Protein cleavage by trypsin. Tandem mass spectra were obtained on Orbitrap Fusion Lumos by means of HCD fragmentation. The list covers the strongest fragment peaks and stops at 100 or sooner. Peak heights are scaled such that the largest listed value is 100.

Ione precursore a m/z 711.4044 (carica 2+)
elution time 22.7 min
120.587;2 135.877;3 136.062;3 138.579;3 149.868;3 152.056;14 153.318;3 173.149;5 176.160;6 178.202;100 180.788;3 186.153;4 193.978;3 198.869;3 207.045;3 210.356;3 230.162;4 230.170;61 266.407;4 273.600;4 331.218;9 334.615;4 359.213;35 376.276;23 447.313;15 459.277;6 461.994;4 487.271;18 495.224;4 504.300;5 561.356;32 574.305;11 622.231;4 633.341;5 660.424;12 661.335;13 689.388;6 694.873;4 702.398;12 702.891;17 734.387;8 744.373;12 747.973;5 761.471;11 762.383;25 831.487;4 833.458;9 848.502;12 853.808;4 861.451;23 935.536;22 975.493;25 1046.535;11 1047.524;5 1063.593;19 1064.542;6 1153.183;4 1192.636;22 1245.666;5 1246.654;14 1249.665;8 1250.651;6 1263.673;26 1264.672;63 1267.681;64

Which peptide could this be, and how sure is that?
[TMT6plex]-EQSSTVNAK[TMT6plex] (confidence 0.99)

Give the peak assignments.
376.276 -> y1 | 447.313 -> y2 | 561.356 -> y3 | 660.424 -> y4 | 761.471 -> y5 | 848.502 -> y6 | 935.536 -> y7 | 1063.593 -> y8 | 359.213 -> b1 | 487.271 -> b2 | 574.305 -> b3 | 661.335 -> b4 | 762.383 -> b5 | 861.451 -> b6 | 975.493 -> b7 | 1046.535 -> b8 | 744.373 -> b5-H2O | 331.218 -> a1 | 459.277 -> a2 | 633.341 -> a4 | 734.387 -> a5 | 833.458 -> a6 | 702.398 -> p-H2O++ | 702.891 -> p-NH3++ | 230.170 -> intact tag

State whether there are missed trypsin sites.
It has none.

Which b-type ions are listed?
b1, b2, b3, b4, b5, b6, b7 and b8.

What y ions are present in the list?
y1, y2, y3, y4, y5, y6, y7 and y8.